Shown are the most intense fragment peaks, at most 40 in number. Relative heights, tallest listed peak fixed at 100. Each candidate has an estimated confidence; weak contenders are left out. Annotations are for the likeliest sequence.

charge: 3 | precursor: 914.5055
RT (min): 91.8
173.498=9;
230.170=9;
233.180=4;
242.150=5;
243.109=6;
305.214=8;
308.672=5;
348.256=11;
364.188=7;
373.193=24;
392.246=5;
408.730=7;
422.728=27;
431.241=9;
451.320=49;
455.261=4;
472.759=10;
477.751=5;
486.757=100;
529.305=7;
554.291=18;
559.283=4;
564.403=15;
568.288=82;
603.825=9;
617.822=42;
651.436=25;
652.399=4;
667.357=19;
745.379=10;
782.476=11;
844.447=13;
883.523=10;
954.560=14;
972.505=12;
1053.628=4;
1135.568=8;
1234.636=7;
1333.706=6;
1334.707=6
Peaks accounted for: 451.32 = y1, 564.40 = y2, 651.44 = y3, 782.48 = y4, 883.52 = y5, 954.56 = y6, 1053.63 = y7, 392.25 = b1, 529.31 = b2, 308.67 = b3++, 745.38 = b4, 373.19 = b4++, 844.45 = b5, 422.73 = b5++, 972.51 = b6, 486.76 = b6++, 1135.57 = b7, 568.29 = b7++, 1234.64 = b8, 617.82 = b8++, 1333.71 = b9, 667.36 = b9++, 364.19 = b4-H2O++, 477.75 = b6-H2O++, 559.28 = b7-H2O++, 242.15 = internal LQ, 243.11 = internal QN, 455.26 = internal VLQN, 305.21 = tag ion, 1334.71 = b9 13C
Possible peptides:
  (+304.21)-SHSEVQYVVLQNVATMSIK(+304.21) - secure
PTMs: a TMTpro tag on the N-terminus and a TMTpro tag on K19 | Chemical formula: C109[13C]14H203N27[15N]4O36S | Calculated monoisotopic mass: 2740.5079 Da | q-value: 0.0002 | Precursor neutral mass: 2740.495 Da

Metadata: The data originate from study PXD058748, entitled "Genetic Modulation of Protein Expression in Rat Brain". The biological source of the sample is Rattus norvegicus. Conditions of this sample: material: whole brain. Digestion was done with trypsin. MS2 spectra: HCD, acquired on Orbitrap Fusion.